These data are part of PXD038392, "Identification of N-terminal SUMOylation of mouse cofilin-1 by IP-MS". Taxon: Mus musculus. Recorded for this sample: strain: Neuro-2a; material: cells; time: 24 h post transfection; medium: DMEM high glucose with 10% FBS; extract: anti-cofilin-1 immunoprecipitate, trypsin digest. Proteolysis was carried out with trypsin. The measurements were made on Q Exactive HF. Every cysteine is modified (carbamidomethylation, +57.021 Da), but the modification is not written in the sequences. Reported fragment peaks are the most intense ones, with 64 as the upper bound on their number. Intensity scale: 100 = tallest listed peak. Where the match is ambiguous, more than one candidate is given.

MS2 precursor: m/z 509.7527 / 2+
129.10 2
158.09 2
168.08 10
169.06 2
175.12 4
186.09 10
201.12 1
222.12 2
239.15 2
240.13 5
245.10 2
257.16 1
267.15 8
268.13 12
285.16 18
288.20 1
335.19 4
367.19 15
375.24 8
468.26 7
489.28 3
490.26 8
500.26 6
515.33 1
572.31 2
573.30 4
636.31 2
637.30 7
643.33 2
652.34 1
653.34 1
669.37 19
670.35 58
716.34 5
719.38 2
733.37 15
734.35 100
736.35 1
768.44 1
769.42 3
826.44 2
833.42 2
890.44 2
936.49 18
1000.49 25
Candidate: QGVPM(ox)N(deam)SLR (0.99)
PTMs: oxidation on M5 and deamidation on N6 | Molecular formula: C41H71N13O15S | Precursor mass error: -0.5 ppm | Intensity explained: 66% | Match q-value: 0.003 | From protein: Small ubiquitin-related modifier 1 (Sumo1, P63166) | Residues: 55-63 | Taxon: Mus musculus
Fragment assignments:
158.09 a2
168.08 b2-H2O
169.06 b2-NH3
175.12 y1
186.09 b2
201.12 internal SL
245.10 internal PM(ox)
257.16 a3
267.15 b3-H2O
268.13 b3-NH3
285.16 b3
288.20 y2
375.24 y3
490.26 y4
573.30 y5-CH4SO
637.30 y5
670.35 y6-CH4SO
716.34 y6-H2O
734.35 y6
769.42 y7-CH4SO
826.44 y8-CH4SO
833.42 y7
890.44 y8